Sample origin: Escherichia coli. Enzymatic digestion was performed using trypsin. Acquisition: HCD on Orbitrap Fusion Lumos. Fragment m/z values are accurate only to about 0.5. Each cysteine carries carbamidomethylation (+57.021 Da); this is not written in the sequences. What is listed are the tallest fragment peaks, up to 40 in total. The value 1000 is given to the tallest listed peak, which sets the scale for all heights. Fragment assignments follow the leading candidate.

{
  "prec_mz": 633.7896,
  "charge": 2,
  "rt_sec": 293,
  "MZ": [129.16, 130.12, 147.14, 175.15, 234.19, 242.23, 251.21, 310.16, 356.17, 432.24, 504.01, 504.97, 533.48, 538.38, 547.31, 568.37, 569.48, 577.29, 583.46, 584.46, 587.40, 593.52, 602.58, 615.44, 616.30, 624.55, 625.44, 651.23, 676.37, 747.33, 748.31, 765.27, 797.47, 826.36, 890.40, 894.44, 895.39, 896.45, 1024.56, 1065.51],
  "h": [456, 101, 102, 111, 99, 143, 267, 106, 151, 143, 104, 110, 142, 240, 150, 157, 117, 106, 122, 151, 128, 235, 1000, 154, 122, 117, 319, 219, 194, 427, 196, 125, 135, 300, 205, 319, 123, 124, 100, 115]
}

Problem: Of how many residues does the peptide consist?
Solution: Residue count: 12.

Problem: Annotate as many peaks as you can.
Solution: 147.14 [y1 +K], 432.24 [y3 +RE], 547.31 [y4 +D], 676.37 [y5 +E], 747.33 [y6 +A], 894.44 [y7 +F], 504.97 [y8++ +N], 1065.51 [y9 +G], 533.48 [y9++], 129.16 [y1-H2O], 356.17 [b5-NH3], 748.31 [y6 isotope], 895.39 [y7 isotope]

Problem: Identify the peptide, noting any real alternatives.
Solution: GGSGNFAEDREK
Conf.: 99%

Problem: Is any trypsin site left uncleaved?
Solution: 1, located after R10.

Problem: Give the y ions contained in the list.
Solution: y1, y3, y4, y5, y6, y7, y8 and y9.

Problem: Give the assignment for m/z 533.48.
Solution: m/z 533.48 is labelled y9++, which refers to the last 9 residues (GNFAEDREK), charge 2+.

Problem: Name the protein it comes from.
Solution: Uncharacterized protein YciG (yciG, P21361), residues 6 to 17.